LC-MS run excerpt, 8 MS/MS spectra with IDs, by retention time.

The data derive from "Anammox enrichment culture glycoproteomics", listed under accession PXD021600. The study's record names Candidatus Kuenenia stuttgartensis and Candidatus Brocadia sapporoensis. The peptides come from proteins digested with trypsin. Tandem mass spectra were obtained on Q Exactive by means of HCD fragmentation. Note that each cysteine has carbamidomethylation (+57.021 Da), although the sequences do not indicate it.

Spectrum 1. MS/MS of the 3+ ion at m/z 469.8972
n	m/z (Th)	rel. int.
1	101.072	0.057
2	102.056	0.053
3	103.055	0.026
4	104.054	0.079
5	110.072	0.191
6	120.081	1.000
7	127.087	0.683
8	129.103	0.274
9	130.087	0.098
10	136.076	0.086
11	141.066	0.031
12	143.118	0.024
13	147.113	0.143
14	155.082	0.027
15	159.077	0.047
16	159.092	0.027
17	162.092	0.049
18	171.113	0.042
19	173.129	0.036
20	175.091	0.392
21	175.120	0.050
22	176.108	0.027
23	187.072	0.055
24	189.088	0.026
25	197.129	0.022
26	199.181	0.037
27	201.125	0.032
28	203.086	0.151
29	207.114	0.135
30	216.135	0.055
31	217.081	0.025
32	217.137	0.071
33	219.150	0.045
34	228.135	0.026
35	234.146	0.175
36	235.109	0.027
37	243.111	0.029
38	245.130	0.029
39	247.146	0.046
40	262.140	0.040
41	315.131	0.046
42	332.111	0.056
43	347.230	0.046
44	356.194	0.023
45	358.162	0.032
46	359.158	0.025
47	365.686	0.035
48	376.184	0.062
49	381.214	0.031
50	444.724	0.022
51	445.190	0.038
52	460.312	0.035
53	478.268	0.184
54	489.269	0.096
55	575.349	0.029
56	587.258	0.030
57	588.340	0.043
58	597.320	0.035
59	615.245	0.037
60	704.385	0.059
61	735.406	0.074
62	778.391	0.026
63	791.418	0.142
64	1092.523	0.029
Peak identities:
y(1) +K: 147.11
y(2) +S: 234.15
y(3) +F: 381.21
y(4) +P: 478.27
y(6) +YH: 778.39
y(9) +GEQ: 1092.52
b(2) +AM: 203.09
y(1)-H2O: 129.10
y(1)-NH3: 130.09
y(2)-H2O: 216.14
y(5)-H2O: 597.32
y(7)-H2O(2+): 444.72
a(2): 175.09
int(IG-CO): 143.12
int(GE-CO): 159.08
int(IG): 171.11
int(GE): 187.07
int(MI-CO): 217.14
int(MI): 245.13
int(GEQ): 315.13
immonium Q: 101.07
immonium E: 102.06
immonium M: 104.05
immonium H: 110.07
immonium F: 120.08
immonium Y: 136.08
Rank 1: AMIGEQYHPFSK, 99%
Probable second peptide in the scan: FSEDLLSK (2+, m/z 469.75): b(2) 235.11, y(3) 347.23, y(4) 460.31, y(6) 704.39, y(7) 791.42

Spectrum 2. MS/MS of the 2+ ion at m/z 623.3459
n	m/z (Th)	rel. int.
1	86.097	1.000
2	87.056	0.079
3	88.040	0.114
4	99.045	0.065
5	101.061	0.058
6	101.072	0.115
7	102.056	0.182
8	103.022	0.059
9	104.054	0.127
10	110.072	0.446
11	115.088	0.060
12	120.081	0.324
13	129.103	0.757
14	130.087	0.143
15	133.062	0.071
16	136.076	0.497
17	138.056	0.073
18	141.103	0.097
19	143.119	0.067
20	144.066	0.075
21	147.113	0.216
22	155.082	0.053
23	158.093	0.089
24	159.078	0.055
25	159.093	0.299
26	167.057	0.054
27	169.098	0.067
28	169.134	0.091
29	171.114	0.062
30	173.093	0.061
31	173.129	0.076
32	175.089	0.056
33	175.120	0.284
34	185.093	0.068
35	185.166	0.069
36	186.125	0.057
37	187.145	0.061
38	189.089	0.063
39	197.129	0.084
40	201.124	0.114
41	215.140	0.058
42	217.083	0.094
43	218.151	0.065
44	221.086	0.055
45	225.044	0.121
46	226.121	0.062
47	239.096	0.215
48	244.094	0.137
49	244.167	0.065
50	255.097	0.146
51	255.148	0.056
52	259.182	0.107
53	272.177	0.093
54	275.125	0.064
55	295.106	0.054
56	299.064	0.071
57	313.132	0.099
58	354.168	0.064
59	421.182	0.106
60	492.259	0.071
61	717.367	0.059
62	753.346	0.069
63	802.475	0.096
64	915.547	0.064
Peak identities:
y(1) +K: 147.11
y(7): 802.48
y(8) +I: 915.55
y(1)-H2O: 129.10
y(1)-NH3: 130.09
b(3)-H2O: 313.13
immonium L/I: 86.10
immonium E: 102.06
immonium W: 159.09
Rank 1: GSWIELEVGKK, 90%

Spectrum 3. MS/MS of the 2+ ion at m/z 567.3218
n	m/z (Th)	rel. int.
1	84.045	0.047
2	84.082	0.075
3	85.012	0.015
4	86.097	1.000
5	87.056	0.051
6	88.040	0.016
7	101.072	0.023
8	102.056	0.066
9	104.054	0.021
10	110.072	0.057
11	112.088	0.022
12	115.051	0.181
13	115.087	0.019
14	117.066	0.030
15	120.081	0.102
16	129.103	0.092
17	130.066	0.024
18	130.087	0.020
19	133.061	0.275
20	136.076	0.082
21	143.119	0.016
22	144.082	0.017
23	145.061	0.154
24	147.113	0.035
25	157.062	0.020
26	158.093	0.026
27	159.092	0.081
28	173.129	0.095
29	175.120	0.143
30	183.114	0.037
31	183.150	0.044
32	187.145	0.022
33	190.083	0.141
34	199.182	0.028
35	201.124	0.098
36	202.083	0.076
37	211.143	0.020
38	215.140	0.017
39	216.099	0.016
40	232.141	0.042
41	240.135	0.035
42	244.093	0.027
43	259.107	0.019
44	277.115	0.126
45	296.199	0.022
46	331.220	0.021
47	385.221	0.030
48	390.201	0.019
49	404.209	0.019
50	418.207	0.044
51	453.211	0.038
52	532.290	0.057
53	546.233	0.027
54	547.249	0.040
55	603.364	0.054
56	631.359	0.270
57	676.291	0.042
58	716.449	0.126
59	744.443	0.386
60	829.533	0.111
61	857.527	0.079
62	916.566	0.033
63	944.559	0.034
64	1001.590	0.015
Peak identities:
y(2) +GG: 133.06
y(3) +G: 190.08
y(4) +S: 277.12
y(5) +I: 390.20
b(3) +RVE: 385.22
b(4) +F: 532.29
b(5) +V: 631.36
b(6) +I: 744.44
b(7) +I: 857.53
b(8) +S: 944.56
b(9) +G: 1001.59
y(2)-H2O: 115.05
y(4)-H2O: 259.11
a(5): 603.36
a(6): 716.45
a(7): 829.53
a(8): 916.57
int(SG-CO): 117.07
int(SG): 145.06
int(IS-CO): 173.13
int(IS-H2O): 183.11
int(IS): 201.12
int(SGG): 202.08
immonium E-H2O: 84.05
immonium L/I: 86.10
immonium E: 102.06
immonium R-NH3: 112.09
immonium F: 120.08
Rank 1: RVEFVIISGGG, 99%

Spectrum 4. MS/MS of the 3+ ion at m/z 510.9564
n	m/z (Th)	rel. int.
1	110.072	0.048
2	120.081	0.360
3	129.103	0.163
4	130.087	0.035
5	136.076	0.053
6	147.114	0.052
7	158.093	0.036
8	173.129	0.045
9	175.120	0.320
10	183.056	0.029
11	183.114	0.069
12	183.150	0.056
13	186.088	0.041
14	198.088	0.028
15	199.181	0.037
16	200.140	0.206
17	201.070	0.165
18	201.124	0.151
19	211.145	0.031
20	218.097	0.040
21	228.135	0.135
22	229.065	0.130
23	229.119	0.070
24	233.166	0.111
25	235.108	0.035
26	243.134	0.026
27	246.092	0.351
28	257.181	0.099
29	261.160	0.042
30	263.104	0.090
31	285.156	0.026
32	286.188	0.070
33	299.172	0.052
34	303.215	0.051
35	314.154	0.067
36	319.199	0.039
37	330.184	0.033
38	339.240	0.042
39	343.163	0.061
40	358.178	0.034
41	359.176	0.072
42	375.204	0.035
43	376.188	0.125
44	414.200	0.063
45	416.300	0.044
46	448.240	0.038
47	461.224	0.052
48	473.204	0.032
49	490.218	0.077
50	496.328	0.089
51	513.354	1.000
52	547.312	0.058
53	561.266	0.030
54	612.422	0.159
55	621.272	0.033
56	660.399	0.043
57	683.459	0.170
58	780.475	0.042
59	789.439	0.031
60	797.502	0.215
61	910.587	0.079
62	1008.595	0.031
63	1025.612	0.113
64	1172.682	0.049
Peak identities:
y(1) +R: 175.12
y(2) +K: 303.22
y(3) +I: 416.30
y(4) +P: 513.35
y(4)(2+): 257.18
y(5) +V: 612.42
y(6) +A: 683.46
y(7) +N: 797.50
y(8) +L: 910.59
y(9) +D: 1025.61
y(10) +F: 1172.68
b(2) +MN: 246.09
b(3) +L: 359.18
b(5) +FD: 621.27
y(1)-NH3: 158.09
y(2)-NH3: 286.19
y(3)-NH3(2+): 200.14
y(4)-NH3: 496.33
y(7)-NH3: 780.48
y(9)-NH3: 1008.60
b(2)-NH3: 229.07
a(2): 218.10
int(PI-CO): 183.15
int(NA): 186.09
int(DL-CO): 201.12
int(PI): 211.15
int(NL): 228.14
int(DL): 229.12
int(LF-CO): 233.17
int(FD-CO): 235.11
int(LF): 261.16
int(FD): 263.10
int(NAV): 285.16
int(LNA): 299.17
int(PIK): 339.24
int(DLN): 343.16
int(NLF): 375.20
int(LFD): 376.19
int(DLNA): 414.20
immonium F: 120.08
Rank 1: MNLFDLNAVPIKR, 99%

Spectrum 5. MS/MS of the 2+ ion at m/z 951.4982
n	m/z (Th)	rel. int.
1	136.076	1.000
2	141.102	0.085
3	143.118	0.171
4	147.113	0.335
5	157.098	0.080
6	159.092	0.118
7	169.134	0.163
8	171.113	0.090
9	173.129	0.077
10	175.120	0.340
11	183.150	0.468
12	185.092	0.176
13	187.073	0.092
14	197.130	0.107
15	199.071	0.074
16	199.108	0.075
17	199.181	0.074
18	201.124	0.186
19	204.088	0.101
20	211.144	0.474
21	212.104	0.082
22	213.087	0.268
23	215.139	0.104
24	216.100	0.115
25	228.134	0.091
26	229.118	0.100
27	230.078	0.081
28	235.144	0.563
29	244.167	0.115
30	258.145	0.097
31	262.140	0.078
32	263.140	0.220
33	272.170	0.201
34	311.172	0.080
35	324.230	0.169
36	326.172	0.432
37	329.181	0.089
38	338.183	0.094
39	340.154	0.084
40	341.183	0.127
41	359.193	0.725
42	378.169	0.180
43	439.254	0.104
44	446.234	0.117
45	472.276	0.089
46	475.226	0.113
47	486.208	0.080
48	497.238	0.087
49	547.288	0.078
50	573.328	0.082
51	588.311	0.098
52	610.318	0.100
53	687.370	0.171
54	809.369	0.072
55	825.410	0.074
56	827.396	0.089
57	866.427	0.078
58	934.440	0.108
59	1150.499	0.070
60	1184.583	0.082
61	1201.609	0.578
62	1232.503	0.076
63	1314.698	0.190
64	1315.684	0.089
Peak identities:
y(1) +K: 147.11
y(2) +D: 262.14
y(3) +P: 359.19
y(4) +L: 472.28
y(5) +T: 573.33
y(6) +N: 687.37
y(11): 1201.61
y(12) +I: 1314.70
b(2) +YV: 263.14
b(3) +D: 378.17
b(4) +P: 475.23
b(5) +L: 588.31
y(3)-H2O: 341.18
y(11)-NH3: 1184.58
a(2): 235.14
int(IG-CO): 143.12
int(IG): 171.11
int(PL-CO): 183.15
int(DP-CO): 185.09
int(GE): 187.07
int(TI-H2O): 197.13
int(PL): 211.14
int(DP): 213.09
int(TI): 215.14
int(NT): 216.10
int(IN): 228.13
int(NTI-H2O): 311.17
int(PLI): 324.23
int(DPL): 326.17
int(NTI): 329.18
int(DPLI): 439.25
immonium Y: 136.08
Rank 1: YVDPLIGENTINTLPDK, 99%

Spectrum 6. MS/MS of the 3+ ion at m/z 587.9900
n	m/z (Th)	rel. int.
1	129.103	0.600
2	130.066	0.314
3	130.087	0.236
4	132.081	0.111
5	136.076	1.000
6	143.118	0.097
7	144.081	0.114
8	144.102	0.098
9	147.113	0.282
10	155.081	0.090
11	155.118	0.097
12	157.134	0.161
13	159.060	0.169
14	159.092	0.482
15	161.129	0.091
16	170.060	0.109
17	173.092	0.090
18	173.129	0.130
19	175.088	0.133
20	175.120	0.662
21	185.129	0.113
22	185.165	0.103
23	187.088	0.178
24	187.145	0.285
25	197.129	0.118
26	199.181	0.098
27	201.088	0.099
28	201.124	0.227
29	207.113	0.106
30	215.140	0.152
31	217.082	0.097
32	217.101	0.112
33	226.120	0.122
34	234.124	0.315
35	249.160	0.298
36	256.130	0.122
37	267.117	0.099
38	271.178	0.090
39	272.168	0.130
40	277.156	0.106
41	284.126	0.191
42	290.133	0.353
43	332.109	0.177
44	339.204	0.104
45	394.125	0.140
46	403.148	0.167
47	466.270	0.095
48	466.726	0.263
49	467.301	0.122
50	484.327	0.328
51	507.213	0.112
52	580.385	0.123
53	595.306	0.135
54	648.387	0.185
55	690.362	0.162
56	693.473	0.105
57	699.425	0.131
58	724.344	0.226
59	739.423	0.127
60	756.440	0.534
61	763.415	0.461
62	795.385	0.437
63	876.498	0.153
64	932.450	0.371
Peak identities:
y(1) +R: 175.12
y(4) +PLV: 484.33
y(6) +NT: 699.43
y(7) +G: 756.44
b(2) +IY: 277.16
b(4) +DD: 507.21
y(4)-NH3: 467.30
a(2): 249.16
int(YDD): 394.13
immonium Y: 136.08
Rank 1: IYDDITATIGNTPLVR, 90%

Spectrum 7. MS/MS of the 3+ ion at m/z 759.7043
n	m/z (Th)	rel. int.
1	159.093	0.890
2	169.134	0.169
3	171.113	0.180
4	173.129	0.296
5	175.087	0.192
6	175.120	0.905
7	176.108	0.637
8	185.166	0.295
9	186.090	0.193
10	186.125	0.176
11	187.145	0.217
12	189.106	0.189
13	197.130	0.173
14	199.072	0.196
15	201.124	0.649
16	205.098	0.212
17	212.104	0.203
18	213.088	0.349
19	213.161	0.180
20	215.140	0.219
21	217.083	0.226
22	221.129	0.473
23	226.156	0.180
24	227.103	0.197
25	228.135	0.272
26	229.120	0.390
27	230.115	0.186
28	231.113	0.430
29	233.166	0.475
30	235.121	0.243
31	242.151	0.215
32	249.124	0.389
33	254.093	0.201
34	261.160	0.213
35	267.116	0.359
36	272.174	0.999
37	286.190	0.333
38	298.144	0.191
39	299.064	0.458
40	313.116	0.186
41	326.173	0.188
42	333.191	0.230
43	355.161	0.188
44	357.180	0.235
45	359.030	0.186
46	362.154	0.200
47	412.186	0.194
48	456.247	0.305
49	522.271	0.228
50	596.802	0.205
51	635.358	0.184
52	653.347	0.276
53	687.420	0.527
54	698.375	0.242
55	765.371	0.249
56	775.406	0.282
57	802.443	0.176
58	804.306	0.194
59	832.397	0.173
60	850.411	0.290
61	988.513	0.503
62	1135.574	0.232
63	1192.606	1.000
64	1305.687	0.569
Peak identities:
y(1) +R: 175.12
y(6): 687.42
y(7) +D: 802.44
y(9) +GE: 988.51
y(10) +F: 1135.57
y(11) +G: 1192.61
y(11)(2+): 596.80
y(12) +I: 1305.69
y(12)(2+): 653.35
b(2) +FT: 249.12
b(2)-H2O: 231.11
b(3)-H2O: 362.15
a(2): 221.13
Rank 1: FTMYNDTVIGFGEDGKEVVR, 90%

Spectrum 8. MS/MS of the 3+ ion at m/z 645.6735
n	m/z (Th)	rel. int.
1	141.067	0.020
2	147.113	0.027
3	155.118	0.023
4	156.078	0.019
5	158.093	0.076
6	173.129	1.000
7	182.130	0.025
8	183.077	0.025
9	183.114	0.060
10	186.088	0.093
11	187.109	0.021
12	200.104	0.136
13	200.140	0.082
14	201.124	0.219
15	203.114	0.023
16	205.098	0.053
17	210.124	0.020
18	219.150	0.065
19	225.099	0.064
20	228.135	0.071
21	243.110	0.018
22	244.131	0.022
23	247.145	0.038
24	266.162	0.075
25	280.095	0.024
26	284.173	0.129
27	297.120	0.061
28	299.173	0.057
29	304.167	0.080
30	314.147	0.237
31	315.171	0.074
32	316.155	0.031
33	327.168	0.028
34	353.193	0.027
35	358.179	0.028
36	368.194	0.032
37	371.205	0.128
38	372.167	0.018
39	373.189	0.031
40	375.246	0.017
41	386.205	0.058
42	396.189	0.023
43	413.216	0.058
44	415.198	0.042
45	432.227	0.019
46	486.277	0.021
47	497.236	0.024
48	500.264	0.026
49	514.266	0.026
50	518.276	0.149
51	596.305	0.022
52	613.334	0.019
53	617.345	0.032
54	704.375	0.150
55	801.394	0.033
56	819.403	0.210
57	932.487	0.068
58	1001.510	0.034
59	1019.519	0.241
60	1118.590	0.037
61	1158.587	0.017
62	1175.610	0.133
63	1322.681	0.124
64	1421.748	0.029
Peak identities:
y(1) +K: 147.11
y(2) +H: 284.17
y(3) +S: 371.21
y(4) +F: 518.28
y(5) +V: 617.35
y(6) +S: 704.38
y(7) +D: 819.40
y(8) +I: 932.49
y(9) +S: 1019.52
y(10) +V: 1118.59
y(11) +G: 1175.61
y(12) +F: 1322.68
y(13) +V: 1421.75
b(2) +SL: 201.12
b(3) +N: 315.17
b(4) +A: 386.21
b(5) +Q: 514.27
b(6) +V: 613.33
y(2)-H2O: 266.16
y(3)-H2O: 353.19
y(4)-H2O: 500.26
y(7)-H2O: 801.39
y(9)-H2O: 1001.51
y(11)-NH3: 1158.59
b(2)-H2O: 183.11
b(4)-H2O: 368.19
b(5)-NH3: 497.24
b(6)-NH3: 596.31
a(2): 173.13
int(NA-CO): 158.09
int(NA): 186.09
int(VS): 187.11
int(AQ): 200.10
int(LN-CO): 200.14
int(FG): 205.10
int(VF-CO): 219.15
int(SH): 225.10
int(LN): 228.14
int(GVS): 244.13
int(VF): 247.15
int(LNA): 299.17
int(VFG): 304.17
int(NAQ): 314.15
int(SID): 316.16
int(FSH): 372.17
int(NAQV): 413.22
int(QVFG): 432.23
Rank 1: SLNAQVFGVSIDSVFSHK, 99%